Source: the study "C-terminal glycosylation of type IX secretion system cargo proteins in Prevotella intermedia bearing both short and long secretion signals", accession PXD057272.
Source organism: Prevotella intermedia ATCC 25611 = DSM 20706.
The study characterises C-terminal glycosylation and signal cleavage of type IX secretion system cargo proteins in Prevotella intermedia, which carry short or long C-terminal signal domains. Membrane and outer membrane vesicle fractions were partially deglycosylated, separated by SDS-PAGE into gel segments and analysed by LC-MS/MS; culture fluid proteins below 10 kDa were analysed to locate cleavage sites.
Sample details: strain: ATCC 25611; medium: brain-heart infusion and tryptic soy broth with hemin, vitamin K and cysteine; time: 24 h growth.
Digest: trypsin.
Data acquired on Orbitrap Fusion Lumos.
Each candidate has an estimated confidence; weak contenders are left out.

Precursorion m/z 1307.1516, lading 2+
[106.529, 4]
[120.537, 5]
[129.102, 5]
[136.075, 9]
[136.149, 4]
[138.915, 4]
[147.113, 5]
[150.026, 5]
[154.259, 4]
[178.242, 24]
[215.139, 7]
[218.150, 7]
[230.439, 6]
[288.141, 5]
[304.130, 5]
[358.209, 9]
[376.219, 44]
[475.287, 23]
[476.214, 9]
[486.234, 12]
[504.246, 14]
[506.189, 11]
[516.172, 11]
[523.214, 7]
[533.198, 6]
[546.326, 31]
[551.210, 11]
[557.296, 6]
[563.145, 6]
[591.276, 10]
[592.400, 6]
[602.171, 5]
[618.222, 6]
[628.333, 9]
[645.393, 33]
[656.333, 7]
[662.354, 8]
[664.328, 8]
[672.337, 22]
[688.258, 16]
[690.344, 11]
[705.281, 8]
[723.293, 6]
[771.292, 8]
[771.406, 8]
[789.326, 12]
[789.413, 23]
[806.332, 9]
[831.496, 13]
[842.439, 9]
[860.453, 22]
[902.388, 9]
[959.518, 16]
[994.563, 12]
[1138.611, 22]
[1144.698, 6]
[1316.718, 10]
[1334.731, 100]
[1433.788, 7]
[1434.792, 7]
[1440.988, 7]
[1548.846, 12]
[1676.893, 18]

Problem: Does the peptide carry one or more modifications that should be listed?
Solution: No reportable modification.

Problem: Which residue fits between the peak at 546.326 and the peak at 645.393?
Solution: Peak-to-peak difference 99.067; matches valine (V), residue mass 99.068.

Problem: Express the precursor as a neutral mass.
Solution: By the relation M = (m/z − 1.00728) × 2, M is 2612.289 Da.

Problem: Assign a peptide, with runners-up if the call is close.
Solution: {"TDNGYTATIENVPVGSYSVVAVGTAK": "99%"}

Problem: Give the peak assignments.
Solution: 147.113 is y1, 218.150 is y2, 376.219 is y4, 475.287 is y5, 546.326 is y6, 645.393 is y7, 831.496 is y9, 994.563 is y10, 1138.611 is y12, 1334.731 is y14, 1433.788 is y15, 1676.893 is y17, 551.210 is b5, 723.293 is b7, 129.102 is y1-H2O, 358.209 is y4-H2O, 1316.718 is y14-H2O, 533.198 is b5-H2O, 705.281 is b7-H2O, 806.332 is b8-H2O, 523.214 is a5, 215.139 is internal TI, 504.246 is internal PVGSY, 591.276 is internal PVGSYS, 136.075 is imm. Y, 1434.792 is y15 13C